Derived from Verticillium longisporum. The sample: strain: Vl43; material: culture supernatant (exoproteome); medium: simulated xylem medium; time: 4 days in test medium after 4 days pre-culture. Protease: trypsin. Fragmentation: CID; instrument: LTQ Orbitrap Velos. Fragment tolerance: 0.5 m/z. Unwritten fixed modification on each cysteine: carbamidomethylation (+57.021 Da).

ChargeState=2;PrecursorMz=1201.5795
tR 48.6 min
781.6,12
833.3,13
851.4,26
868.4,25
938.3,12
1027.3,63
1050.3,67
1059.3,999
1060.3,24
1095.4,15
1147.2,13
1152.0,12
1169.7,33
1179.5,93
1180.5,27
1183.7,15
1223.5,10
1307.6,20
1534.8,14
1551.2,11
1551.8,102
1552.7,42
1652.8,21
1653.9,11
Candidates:
- VWPGM(+15.99)YTPFQPTLSGGGGSGYVK | 90%
Modifications: oxidation on M5
Elemental formula: C111H160N26O32S
Bonds covered: 5 of 22
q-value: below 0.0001
Annotated peaks:
  833.3 b7-H2O
  868.4 y10
  1059.3 y21^2+
  1179.5 y13
  1180.5 y13 isotope
  1223.5 b10
  1551.8 y16
  1552.7 y16 isotope
  1652.8 y17
  1653.9 y17 isotope